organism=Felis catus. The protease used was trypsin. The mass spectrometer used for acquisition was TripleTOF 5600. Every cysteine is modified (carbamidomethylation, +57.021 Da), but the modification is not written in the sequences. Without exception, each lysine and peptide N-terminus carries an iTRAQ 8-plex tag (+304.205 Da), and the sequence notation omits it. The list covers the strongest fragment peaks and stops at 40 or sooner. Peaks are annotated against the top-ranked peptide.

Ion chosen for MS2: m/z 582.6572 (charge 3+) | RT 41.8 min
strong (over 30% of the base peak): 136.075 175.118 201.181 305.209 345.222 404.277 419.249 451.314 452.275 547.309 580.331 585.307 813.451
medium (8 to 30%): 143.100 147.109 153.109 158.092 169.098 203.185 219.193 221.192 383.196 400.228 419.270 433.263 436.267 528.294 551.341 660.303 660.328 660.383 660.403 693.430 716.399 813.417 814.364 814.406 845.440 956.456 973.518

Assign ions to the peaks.
* 175.118 = y1 +R
* 345.222 = y3 +GL
* 716.399 = y6 +ELE
* 845.440 = y7 +E
* 419.249 = b1 +N
* 547.309 = b2 +Q
* 660.403 = b3 +L
* 158.092 = y1-NH3
* 956.456 = y8-NH3
* 305.209 = cleaved tag

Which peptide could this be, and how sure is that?
NQLLQEELEGLR
ID confidence: 0.99

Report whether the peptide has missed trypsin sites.
No, none.

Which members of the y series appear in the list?
y1, y3, y6 and y7.

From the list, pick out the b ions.
b1, b2 and b3.

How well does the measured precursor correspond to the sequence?
By calculation the m/z is 582.6615, which means an error of -7.3 ppm.